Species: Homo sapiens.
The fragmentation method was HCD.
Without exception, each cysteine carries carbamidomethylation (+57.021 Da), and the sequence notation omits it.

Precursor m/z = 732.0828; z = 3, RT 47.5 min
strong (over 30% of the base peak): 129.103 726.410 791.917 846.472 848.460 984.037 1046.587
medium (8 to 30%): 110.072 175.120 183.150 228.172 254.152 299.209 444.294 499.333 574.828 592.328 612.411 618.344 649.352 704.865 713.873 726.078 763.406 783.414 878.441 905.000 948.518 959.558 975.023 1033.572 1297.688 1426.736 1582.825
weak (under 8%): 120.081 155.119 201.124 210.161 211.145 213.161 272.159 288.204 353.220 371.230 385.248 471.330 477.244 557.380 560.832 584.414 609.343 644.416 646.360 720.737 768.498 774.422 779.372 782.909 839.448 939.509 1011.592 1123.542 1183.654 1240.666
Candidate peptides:
  KVASLIGVEGGHSIDSSLGVLR | 99%
PTMs: none | Elemental formula: C95H164N28O31 | Precursor mass error: +6.8 ppm | Protein match: Dipeptidase 1 (DPEP1, P16444) | Position in protein: 133-154 | Order taken from the database: D15-S16, G19-V20
Ion assignments:
mz,ion
110.07,imm(H)
175.12,y1
201.12,SL internal
210.16,b2-H2O
211.15,b2-NH3
213.16,VL internal
228.17,b2
288.20,y2
299.21,b3
371.23,VASL internal
385.25,ASLI internal
444.29,y4
557.38,y5
574.83,b12^2
584.41,a6
592.33,y11^2
609.34,b13-H2O^2
612.41,b6
618.34,b13^2
644.42,y6
649.35,y13^2
704.87,y14-H2O^2
713.87,y14^2
726.08,precursor-H2O^3
726.41,precursor-NH3^3
763.41,y15^2
768.50,b8
782.91,y16-H2O^2
783.41,y16-H2O^2 M+1
791.92,y16^2
839.45,y17-H2O^2
846.47,y8
848.46,y17^2
905.00,y18^2
939.51,y19-H2O^2
948.52,y19^2
959.56,y9
975.02,y20-H2O^2
984.04,y20^2
1011.59,b11
1033.57,y21^2
1046.59,y10
1183.65,y11
1240.67,y12
1297.69,y13
1426.74,y14
1582.83,y16